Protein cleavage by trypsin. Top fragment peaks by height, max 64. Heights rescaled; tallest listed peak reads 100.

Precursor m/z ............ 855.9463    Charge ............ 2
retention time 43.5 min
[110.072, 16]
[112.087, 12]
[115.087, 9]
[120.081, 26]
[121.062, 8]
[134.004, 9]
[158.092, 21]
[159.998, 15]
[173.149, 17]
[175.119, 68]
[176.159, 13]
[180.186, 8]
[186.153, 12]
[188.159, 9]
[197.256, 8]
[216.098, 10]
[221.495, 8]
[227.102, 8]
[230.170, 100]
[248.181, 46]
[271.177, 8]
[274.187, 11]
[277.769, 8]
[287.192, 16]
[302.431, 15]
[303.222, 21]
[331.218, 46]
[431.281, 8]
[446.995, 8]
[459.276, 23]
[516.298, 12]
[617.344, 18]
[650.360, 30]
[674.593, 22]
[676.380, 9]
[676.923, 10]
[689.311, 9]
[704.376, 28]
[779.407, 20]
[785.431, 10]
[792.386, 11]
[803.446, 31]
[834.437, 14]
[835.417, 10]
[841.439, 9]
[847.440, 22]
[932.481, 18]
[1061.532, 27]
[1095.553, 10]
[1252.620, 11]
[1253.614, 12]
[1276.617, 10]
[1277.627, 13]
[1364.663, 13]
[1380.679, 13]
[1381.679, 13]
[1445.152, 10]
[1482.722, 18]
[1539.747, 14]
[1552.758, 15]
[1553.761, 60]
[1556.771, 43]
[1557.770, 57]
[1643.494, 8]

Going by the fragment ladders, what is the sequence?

The precursor appears at m/z 855.9463 with charge 2+; its neutral mass is 1709.878 Da.

y ions read from the C-terminal end; the starting point is water plus a proton (19.018):
y1 175.119: +156.101 = R
y ion 650.360: +475.241 = a stretch of undetermined residues
y ion 779.407: +129.047 = E
y ion 1252.620: +473.213 = a stretch of undetermined residues
y ion 1380.679: +128.059 = Q
The whole peptide (MH+) lies 330.21 above the last y ion, matching T with the terminal +229.16

b ladder from the N-terminus, baseline proton = 1.007:
b1 331.218: +330.211 = T with the terminal +229.16
b2 459.276: +128.058 = Q
b3 516.298: +57.022 = G
b4 617.344: +101.046 = T
b5 704.376: +87.032 = S
b6 803.446: +99.070 = V
b7 932.481: +129.035 = E
b8 1061.532: +129.051 = E
b10 1276.617: +215.085 = tentatively N + T, or Q + S, order unknown
Subtract the last b ion from the whole peptide (MH+, less water): 416.26 = a stretch of undetermined residues

Between the cleavages of b 1276.617 and y 175.119, by the precursor mass: 260.16 = tentatively F + L/I, order unknown

Together the steps give [+229.1629]-TQGTSVEE{215.085}{260.16}R, with each open stretch written as its mass.

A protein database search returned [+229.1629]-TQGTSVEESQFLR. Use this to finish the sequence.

The gap of 215.085 is SQ, calculated 215.091.
The gap of 260.16 is FL, calculated 260.152.
Total: 1709.879 Da calculated, 1709.878 Da from the precursor.

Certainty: confident
Fragment assignments: y1 +R 175.119 | y5 650.360 | y6 +E 779.407 | y11 1252.620 | y12 +Q 1380.679 | b1 +[+229.1629]-T 331.218 | b2 +Q 459.276 | b3 +G 516.298 | b4 +T 617.344 | b5 +S 704.376 | b6 +V 803.446 | b7 +E 932.481 | b8 +E 1061.532 | b10 +SQ 1276.617 | y1-NH3 158.092 | y2-NH3 271.177 | b6-H2O 785.431 | a1 303.222 | a2 431.281 | a5 676.380 | prec-NH3++ 847.440 | immonium R-NH3 112.087 | immonium F 120.081 | intact tag 230.170 | y11 iso1 1253.614 | b10 iso1 1277.627 | y12 iso1 1381.679